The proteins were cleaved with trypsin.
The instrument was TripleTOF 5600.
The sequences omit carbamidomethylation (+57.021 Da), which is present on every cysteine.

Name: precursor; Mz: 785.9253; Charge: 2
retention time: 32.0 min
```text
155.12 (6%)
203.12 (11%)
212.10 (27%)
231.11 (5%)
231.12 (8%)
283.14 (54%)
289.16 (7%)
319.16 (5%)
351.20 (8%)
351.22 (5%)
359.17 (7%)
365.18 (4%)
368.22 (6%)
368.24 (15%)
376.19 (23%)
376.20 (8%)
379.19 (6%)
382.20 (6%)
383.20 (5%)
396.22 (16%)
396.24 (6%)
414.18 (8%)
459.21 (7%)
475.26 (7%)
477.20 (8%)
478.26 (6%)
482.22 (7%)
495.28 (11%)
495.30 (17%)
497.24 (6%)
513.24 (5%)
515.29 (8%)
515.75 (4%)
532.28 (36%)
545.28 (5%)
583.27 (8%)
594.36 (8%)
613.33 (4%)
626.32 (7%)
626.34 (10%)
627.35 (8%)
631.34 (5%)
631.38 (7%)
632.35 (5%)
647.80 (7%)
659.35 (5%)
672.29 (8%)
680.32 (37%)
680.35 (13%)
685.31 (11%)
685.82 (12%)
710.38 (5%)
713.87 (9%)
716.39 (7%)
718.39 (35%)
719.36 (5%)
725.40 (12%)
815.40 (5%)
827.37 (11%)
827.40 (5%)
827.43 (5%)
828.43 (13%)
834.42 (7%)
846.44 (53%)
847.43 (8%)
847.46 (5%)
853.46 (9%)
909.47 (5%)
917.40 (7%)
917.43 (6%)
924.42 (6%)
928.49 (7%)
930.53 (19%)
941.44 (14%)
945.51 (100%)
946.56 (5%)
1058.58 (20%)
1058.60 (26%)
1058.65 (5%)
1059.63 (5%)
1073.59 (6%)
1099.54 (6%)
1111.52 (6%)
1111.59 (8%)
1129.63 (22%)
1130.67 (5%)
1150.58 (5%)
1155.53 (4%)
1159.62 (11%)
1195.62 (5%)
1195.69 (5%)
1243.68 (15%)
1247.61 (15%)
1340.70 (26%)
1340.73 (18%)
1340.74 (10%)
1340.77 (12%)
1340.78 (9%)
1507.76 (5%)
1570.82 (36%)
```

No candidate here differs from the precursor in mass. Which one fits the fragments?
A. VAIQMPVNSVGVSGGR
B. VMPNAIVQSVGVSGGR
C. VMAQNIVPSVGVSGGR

B - VMPNAIVQSVGVSGGR. Matched b and y fragment ions: 7 for A, 16 for B and 8 for C.

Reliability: 0.99
Interpreted peaks: 289.16 = y3+ | 376.19 = y4+ | 475.26 = y5+ | 532.28 = y6+ | 631.34 = y7+ | 718.39 = y8+ | 846.44 = y9+ | 945.51 = y10+ | 1058.60 = y11+ | 1129.63 = y12+ | 1243.68 = y13+ | 1340.73 = y14+ | 513.24 = b5+ | 626.34 = b6+ | 725.40 = b7+ | 853.46 = b8+ | 359.17 = y4-NH3+ | 828.43 = y9-H2O+ | 928.49 = y10-NH3+ | 613.33 = y13-H2O++ | 203.12 = a2+ | 283.14 = int(PNA) | 396.22 = int(PNAI) | 414.18 = int(MPNA)